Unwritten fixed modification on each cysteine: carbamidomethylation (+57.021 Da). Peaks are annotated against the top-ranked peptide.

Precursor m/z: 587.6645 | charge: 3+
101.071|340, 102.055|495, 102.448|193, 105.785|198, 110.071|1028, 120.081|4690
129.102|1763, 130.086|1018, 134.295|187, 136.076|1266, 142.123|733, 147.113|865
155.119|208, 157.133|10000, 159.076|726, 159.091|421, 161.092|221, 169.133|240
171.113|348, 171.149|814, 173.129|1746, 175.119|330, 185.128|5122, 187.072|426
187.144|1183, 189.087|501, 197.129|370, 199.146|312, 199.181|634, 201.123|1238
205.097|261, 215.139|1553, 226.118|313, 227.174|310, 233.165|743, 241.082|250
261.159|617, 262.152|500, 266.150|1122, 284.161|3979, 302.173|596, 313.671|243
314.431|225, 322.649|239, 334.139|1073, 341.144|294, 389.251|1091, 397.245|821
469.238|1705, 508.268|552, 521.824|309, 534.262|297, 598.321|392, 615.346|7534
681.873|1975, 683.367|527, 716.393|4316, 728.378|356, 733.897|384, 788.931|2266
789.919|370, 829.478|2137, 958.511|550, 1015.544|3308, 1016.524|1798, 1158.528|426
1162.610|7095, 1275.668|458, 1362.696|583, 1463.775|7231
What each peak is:
y1 +K 147.113
y3 +NK 389.251
y5 +PE 615.346
y6 +T 716.393
y7 +L 829.478
y9 +GE 1015.544
y10 +F 1162.610
y12++ +SI 681.873
y13 +T 1463.775
y14++ +I 788.931
b2 +AL 185.128
y1-H2O 129.102
y1-NH3 130.086
y5-NH3 598.321
a2 157.133
int(GE-CO) 159.076
int(TS-CO) 161.092
int(SI-CO) 173.129
int(GE) 187.072
int(IT-CO) 187.144
int(TS) 189.087
int(IT-H2O) 197.129
int(LI-CO) 199.181
int(SI) 201.123
int(FG) 205.097
int(IT) 215.139
int(LI) 227.174
int(IF-CO) 233.165
int(IF) 261.159
int(ITS-H2O) 284.161
int(ITS) 302.173
int(FGE) 334.139
int(PEN) 341.144
int(PENK) 469.238
immonium E 102.055
immonium F 120.081
Rank 1: ALITSIFGELTPENKK, 0.99
Precursor mass error: -0.2 ppm | Intensity explained: 82% | Bond coverage: 10 of 15

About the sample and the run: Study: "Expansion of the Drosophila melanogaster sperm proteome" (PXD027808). The sample material stems from Drosophila melanogaster. Sample details: strain: w1118; material: sperm from seminal vesicles; time: 7 days old; medium: cornmeal medium. Proteolysis: trypsin. Instrument: Q Exactive.